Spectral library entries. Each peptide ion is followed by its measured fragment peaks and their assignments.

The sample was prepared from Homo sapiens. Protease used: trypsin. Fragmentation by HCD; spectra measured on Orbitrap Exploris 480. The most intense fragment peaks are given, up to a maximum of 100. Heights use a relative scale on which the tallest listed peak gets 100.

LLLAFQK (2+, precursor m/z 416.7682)
120.081;28 [imm F]
129.066;5
129.102;24 [y1-H2O]
130.086;8 [y1-NH3]
136.076;4
141.065;2
143.082;3
147.076;2
147.113;18 [y1]
155.081;1
157.061;1
157.134;5 [int. LA-CO]
158.092;1
165.102;8
173.129;2
175.071;1
175.119;6
183.149;1
185.128;10 [int. LA]
191.119;5 [int. AF-CO]
196.145;4
197.128;13
199.181;100 [a2]
201.123;2
202.083;4
213.124;1
214.155;5
216.098;3
219.112;6 [int. AF]
224.140;2
225.123;2
227.176;32 [b2]
228.464;9
236.140;1
239.151;5
240.134;10
242.149;3
251.149;1
257.161;20 [y2-H2O]
258.144;36 [y2-NH3]
259.109;2
270.145;1
271.142;2
275.172;28 [y2]
276.135;21 [int. FQ]
277.134;1
285.120;1
287.176;2
288.205;1
294.146;2
298.213;5 [int. LLA]
303.131;1
303.684;1 [y5^2]
315.167;3
332.197;8 [int. LAF]
333.195;2
340.260;2 [b3]
344.977;1
345.976;2
346.209;2
347.171;6 [int. AFQ]
349.225;7
363.167;1
387.203;5
388.201;1
388.258;2
398.213;1
398.721;1
399.225;2
405.212;3 [y3-NH3]
407.236;8
410.241;1
422.239;29 [y3]
425.216;4
427.210;1
432.258;3
460.253;6 [int. LAFQ]
476.250;3 [y4-NH3]
493.277;35 [y4]
503.298;1
511.307;2
521.278;1
538.298;2
539.298;4
540.805;2
556.327;1
572.305;1
573.304;3
588.350;2
589.331;7 [y5-NH3]
590.333;8
606.360;64 [y5]
667.362;1
702.416;1 [y6-NH3]
703.418;2
719.445;20 [y6]
Match probability: 99%

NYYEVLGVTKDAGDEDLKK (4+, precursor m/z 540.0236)
120.081;19
129.102;100 [y1-H2O]
130.086;11 [y1-NH3]
136.076;98 [imm Y]
141.103;4
143.118;4
146.060;10
147.113;16 [y1]
157.097;4
157.134;4
159.077;6
169.134;4
171.113;4
173.129;17
175.119;10
181.096;4
183.114;6
183.150;4
185.129;4
185.165;9
186.124;9
187.072;4
191.082;5
194.650;4 [y3^2]
201.124;17
204.135;5
211.108;3
215.140;4
216.134;4
228.470;17
229.118;5
230.151;12
233.092;13
242.187;4
248.162;3
249.097;7
250.118;46 [a2]
265.118;17
267.108;11
275.209;10 [y2]
278.114;11 [b2]
293.113;25
299.139;5
307.680;4 [y5-H2O^2]
332.230;5
337.117;8
358.144;6
360.142;4
366.175;11
388.291;6 [y3]
392.182;6 [int. YEV]
407.126;5
437.202;7
441.180;6 [b3]
479.260;6
489.266;6
491.252;5
531.269;5
536.164;4
559.791;8 [y10^2]
570.219;5 [b4]
588.341;4
590.324;5
592.297;5
608.302;9
610.313;21 [y11^2]
632.358;6 [y5]
639.325;5
659.846;4 [y12^2]
660.345;5 [y12^2 M+1]
662.326;4
679.854;4 [y13-NH3^2]
688.355;34 [y13^2]
707.339;4
721.392;5
722.418;5
744.365;5
744.897;21 [y14^2]
753.881;3
762.360;13
789.389;8
794.432;10 [y15^2]
804.402;8 [y7]
824.459;4
850.446;6 [y16-NH3^2]
858.960;3 [y16^2]
859.464;4 [y16^2 M+1]
866.470;10
873.391;3
874.404;4
875.447;9 [y8]
891.403;15
892.421;6
945.425;4
988.428;6
990.469;20 [y9]
1101.504;8
1118.574;6 [y10]
1119.552;4
1219.612;5 [y11]
Match probability: 99%

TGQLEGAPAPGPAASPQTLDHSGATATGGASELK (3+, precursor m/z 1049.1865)
138.055;6
141.103;5 [int. AP-CO]
159.076;4 [b2]
169.097;8 [int. AP]
176.104;3
197.128;3
204.086;5
226.119;5 [int. PQ]
228.461;17
230.114;3 [int. QT]
260.197;4 [y2]
269.125;4 [b3-H2O]
287.135;28 [b3]
300.158;4 [int. LEG]
313.151;7 [int. SPQ]
323.172;9 [int. PAPG]
341.145;3
343.196;3 [int. QTL]
375.167;4
394.207;7 [int. PGPAA]
400.219;9 [b4]
411.186;3
426.235;5
463.229;4
476.273;6 [y4]
481.241;10 [int. PGPAAS]
484.242;4
511.252;6 [b5-H2O]
526.229;3
528.277;4
529.261;6 [b5]
544.242;4
555.274;4 [int. PQTLD]
568.274;5 [b6-H2O]
595.278;3
612.301;4
622.285;7
629.326;3 [a7]
639.308;16 [b7-H2O]
640.299;7 [b7-NH3]
643.823;3 [y14^2]
649.330;7
657.320;17 [b7]
661.351;6 [y7]
762.395;8 [y8]
763.385;3
774.391;9
774.705;8
775.056;7
807.395;4 [b9-H2O]
825.409;4 [b9]
833.436;5 [y9]
859.424;4
920.957;7 [y19^2]
921.456;13 [y19^2 M+1]
934.479;7 [y10]
964.482;6 [y20^2]
965.471;3
994.436;3
1000.487;4
1021.503;4
1031.484;8
1035.505;7 [y22^2]
1043.498;3 [precursor-NH3^3]
1043.984;3
1062.539;7 [y12]
1075.025;5 [y23-H2O^2]
1084.033;10 [y23^2]
1084.539;15 [y23^2 M+1]
1088.027;5
1103.565;3
1112.540;8 [y24^2]
1149.569;11 [y13]
1152.069;11 [y25-H2O^2]
1152.570;20 [y25-NH3^2]
1161.073;100 [y25^2]
1172.027;4
1172.551;4
1192.666;4
1196.592;8 [y26^2]
1203.604;4
1204.595;4
1227.590;3
1236.119;5 [y27-H2O^2]
1245.119;60 [y27^2]
1246.594;10
1280.634;4 [y28^2]
1281.153;4
1286.638;16 [y14]
1309.177;9
1309.649;10
1364.659;3 [y30-H2O^2]
1373.686;5 [y30^2]
1401.668;7 [y15]
1402.633;3
1514.756;3 [y16]
1573.766;4
1615.798;3 [y17]
1840.905;18 [y19]
1927.950;8 [y20]
Match probability: 99%

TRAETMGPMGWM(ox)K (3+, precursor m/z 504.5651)
120.081;90
127.086;23
129.066;11
129.102;100 [y1-H2O]
130.066;20
130.086;26 [y1-NH3]
132.081;46
136.076;71
147.113;37 [y1]
149.045;14
155.082;10
158.094;8
159.092;24 [imm W]
167.056;9
169.133;21
170.061;9
173.129;13
175.119;57
187.088;35
191.118;31
197.129;12
199.180;15
201.124;14
215.139;12
216.098;11
219.113;9
225.097;17
228.457;24
228.490;10
233.131;15
240.135;13
241.083;10
244.167;9
246.124;73
251.151;17
253.094;11
265.119;8
272.172;11
274.119;22
277.165;8
294.148;9 [y2]
299.061;18
303.177;13
338.186;9
341.220;27
351.175;13 [y6-CH4SO^2]
360.236;21
369.142;12
383.173;25 [y6^2]
387.148;9
389.184;8
414.208;14
416.038;14
418.995;10
431.237;24
440.234;11 [b4-H2O]
448.250;9
458.240;24 [b4]
459.305;22
473.250;9 [y4-CH4SO]
480.755;9
481.253;10
498.250;9
512.784;9
515.260;16
521.252;15
522.282;10
531.287;12 [a5]
537.254;21 [y4]
538.267;11
541.270;20 [b5-H2O]
542.292;12
550.281;9
553.319;22
554.296;10
559.284;47 [b5]
566.225;8
577.806;16
585.798;12
588.350;34
604.291;14 [y5-CH4SO]
606.284;9
609.804;12
618.310;8
644.785;9
662.335;14
668.283;16 [y5]
690.330;16 [b6]
701.335;11
701.446;9
702.451;15
719.351;10 [a7]
736.323;8
747.341;37 [b7]
758.357;17
765.346;9 [y6]
784.460;9
822.349;14 [y7]
849.458;9
879.446;9
Match probability: 85%
Lower-ranked matches: TRAETMGPM(ox)GWMK (10%)